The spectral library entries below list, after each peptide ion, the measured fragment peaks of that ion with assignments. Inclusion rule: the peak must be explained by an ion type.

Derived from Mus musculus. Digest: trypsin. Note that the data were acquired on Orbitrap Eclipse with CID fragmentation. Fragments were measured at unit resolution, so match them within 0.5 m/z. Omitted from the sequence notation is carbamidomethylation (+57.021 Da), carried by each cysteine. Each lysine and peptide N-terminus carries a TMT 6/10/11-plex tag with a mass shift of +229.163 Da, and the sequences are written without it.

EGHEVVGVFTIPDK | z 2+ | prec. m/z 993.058
376.28: 62% = y1
377.30: 16% = y1 iso1
553.20: 14% = b3
588.25: 100% = y3
589.29: 31% = y3 iso1
682.21: 21% = b4
683.22: 11% = b4 iso1
781.33: 30% = b5
802.40: 11% = y5
862.39: 16% = b6-H2O
880.30: 32% = b6
949.34: 41% = y6
1036.41: 15% = b8
1105.47: 19% = y8
1266.48: 9% = b10-H2O
1267.30: 9% = b10-H2O iso1
1285.71: 15% = y10-H2O
1379.52: 15% = b11-H2O
1609.66: 13% = b13
Certainty: 99%

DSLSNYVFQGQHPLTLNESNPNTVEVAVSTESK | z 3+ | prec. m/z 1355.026
463.33: 9% = y2
746.31: 11% = b5
780.36: 32% = y5
781.35: 20% = y5 iso1
803.49: 18% = b12^2
879.52: 14% = y6
880.45: 9% = y6 iso1
950.46: 62% = y7
951.58: 14% = y7 iso1
1008.42: 27% = b7
1009.46: 19% = b7 iso1
1015.98: 10% = b16^2
1049.52: 18% = y8
1050.55: 9% = y8 iso1
1137.25: 18% = b18^2
1155.49: 11% = b8
1178.62: 31% = y9
1179.61: 22% = y9 iso1
1229.64: 49% = y21^2
1238.11: 100% = b20^2
1283.54: 18% = b9
1284.63: 11% = b9 iso1
1298.61: 13% = y22^2
1443.55: 11% = b24^2
1468.58: 16% = b11
1507.74: 9% = b25^2
1578.27: 11% = y27^2
1589.70: 43% = y13
1605.71: 29% = b12
1791.78: 16% = b31-H2O^2
Certainty: 99%